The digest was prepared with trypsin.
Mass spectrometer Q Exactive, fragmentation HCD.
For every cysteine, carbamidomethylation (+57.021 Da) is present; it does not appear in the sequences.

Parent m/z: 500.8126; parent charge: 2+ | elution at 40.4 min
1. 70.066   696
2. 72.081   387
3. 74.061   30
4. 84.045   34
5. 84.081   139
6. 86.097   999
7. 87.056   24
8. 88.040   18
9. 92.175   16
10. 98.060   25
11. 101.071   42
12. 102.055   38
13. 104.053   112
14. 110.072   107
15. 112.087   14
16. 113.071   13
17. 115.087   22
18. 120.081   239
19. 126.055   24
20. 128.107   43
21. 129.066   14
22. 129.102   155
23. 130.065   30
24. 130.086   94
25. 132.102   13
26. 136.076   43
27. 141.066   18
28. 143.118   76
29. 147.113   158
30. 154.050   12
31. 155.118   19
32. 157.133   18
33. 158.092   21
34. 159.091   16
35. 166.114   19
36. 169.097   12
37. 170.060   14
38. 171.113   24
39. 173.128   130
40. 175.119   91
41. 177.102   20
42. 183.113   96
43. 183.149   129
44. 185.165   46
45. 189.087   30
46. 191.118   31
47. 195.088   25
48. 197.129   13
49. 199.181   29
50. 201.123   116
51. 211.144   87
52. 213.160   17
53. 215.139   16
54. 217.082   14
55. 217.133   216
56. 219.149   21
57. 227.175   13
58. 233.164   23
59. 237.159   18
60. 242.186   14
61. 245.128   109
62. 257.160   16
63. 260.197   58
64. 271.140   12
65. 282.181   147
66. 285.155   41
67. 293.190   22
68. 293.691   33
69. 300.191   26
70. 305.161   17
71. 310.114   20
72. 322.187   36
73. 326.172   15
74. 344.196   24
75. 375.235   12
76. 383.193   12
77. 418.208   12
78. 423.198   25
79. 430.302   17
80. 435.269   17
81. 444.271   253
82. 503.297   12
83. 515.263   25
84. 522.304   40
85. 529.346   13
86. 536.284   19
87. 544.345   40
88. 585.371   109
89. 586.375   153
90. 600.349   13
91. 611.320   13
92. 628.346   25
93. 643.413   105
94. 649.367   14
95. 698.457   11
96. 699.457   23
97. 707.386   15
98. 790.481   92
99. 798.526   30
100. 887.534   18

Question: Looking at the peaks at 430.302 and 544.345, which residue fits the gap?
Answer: Delta = 114.043; match: asparagine (N) (residue mass 114.043).

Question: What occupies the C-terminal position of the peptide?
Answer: K (lysine).

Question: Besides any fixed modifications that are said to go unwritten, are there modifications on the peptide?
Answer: The answer is no.

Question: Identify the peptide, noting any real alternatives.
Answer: IPFVNGIIK
Confidence in the match: 99%
Could also be: none in contention

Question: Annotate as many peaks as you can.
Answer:
147.11  y1
260.20  y2
430.30  y4
544.35  y5
643.41  y6
790.48  y7
887.53  y8
444.27  y8++
211.14  b2
628.35  b6
129.10  y1-H2O
130.09  y1-NH3
242.19  y2-H2O
611.32  b6-NH3
183.15  a2
600.35  a6
143.12  internal GI-CO
171.11  internal GI
199.18  internal II-CO
217.13  internal PF-CO
227.18  internal II
245.13  internal PF
271.14  internal VNG
285.16  internal NGI
344.20  internal PFV
418.21  internal FVNG
515.26  internal PFVNG
70.07  P immonium
72.08  V immonium
84.08  K-NH3 immonium
86.10  L/I immonium
87.06  N immonium
120.08  F immonium
Apparently also in the isolation window: HGDIILKPLDGMGGASIFR/4 at m/z 500.02, with y1 175.12, b2 195.09, b3 310.11, y2 322.19, b4 423.20, y3 435.27, y4 522.30, b5 536.28, b6 649.37, y7 707.39